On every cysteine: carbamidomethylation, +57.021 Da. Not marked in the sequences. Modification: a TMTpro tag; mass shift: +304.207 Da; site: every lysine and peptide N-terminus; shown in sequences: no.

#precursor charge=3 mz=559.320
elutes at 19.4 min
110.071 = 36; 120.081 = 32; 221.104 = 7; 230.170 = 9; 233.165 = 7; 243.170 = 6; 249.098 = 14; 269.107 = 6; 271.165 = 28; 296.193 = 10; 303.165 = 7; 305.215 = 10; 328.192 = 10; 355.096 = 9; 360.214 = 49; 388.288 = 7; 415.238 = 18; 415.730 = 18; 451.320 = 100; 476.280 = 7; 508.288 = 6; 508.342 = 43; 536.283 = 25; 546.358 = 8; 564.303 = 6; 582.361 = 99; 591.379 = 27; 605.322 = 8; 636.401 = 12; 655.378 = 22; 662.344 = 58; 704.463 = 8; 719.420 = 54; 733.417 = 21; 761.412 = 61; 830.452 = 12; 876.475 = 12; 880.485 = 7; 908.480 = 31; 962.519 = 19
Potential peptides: {"GNEGVFIM(+15.99)GK": 0.90}
Formula: C62[13C]14H124N14[15N]4O21S
Share of listed intensity explained: 49%
Backbone bonds with an ion: 8 of 9
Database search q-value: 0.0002
Peak identities:
mz,ion
451.32,y1
761.41,b5
662.34,b4
508.34,y2
120.08,F immonium
908.48,b6
591.38,y3-CH4SO
655.38,y3
733.42,a5
296.19,y3-CH4SO²⁺
305.22,tag ion
328.19,y3²⁺
605.32,b3
704.46,y4-CH4SO
476.28,b2
880.49,a6

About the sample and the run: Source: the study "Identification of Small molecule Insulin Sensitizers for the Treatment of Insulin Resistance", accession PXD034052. Sample organism: Mus musculus. Experimental condition: multiplex: pooled TMTpro-16plex channels of mixed experimental conditions. Digestion protease: trypsin. Spectra from Orbitrap Eclipse, fragmentation method HCD.